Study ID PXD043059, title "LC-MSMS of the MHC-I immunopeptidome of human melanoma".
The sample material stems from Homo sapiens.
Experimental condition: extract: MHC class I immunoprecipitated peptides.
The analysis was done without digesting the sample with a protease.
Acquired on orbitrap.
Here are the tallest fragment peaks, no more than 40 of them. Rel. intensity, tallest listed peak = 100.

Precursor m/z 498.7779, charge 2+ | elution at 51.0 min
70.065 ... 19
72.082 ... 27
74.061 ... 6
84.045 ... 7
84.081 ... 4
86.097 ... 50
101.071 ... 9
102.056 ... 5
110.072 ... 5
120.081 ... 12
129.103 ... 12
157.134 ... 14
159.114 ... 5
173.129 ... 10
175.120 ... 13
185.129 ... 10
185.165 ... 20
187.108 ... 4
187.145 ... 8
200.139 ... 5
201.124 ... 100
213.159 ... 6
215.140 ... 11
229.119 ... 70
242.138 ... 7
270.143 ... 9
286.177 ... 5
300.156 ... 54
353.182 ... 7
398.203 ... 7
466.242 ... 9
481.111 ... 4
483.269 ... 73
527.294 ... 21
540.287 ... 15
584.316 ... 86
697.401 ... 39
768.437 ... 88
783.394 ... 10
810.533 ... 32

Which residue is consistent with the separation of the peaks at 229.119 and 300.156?
It works out to 71.037, which fits alanine (A) (residue mass 71.037).

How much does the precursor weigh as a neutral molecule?
(m/z − 1.00728) × 2 = 995.541 Da.

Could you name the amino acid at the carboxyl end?
R, arginine.

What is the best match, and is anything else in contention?
DIAITPPNR
Est. probability: 0.99

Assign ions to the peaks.
| m/z | ion |
|---|---|
| 201.124 | a2 |
| 768.437 | y7 |
| 584.316 | y5 |
| 483.269 | y4 |
| 229.119 | b2 |
| 300.156 | b3 |
| 86.097 | imm L/I |
| 697.401 | y6 |
| 70.065 | imm P |
| 157.134 | internal-IA-CO |
| 175.120 | y1 |
| 215.140 | internal-IT |
| 185.129 | internal-IA |
| 466.242 | y4-NH3 |
| 187.145 | internal-IT-CO |
| 242.138 | y4++ |
| 74.061 | imm T |
| 286.177 | internal-AIT |

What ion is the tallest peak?
The peak at m/z 201.124 is the ion a2, which here means the first 2 residues (DI), charge 1+, minus CO.

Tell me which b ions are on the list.
b2 and b3.

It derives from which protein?
Histone deacetylase complex subunit SAP18 (SAP18, O00422), residues 134 to 142.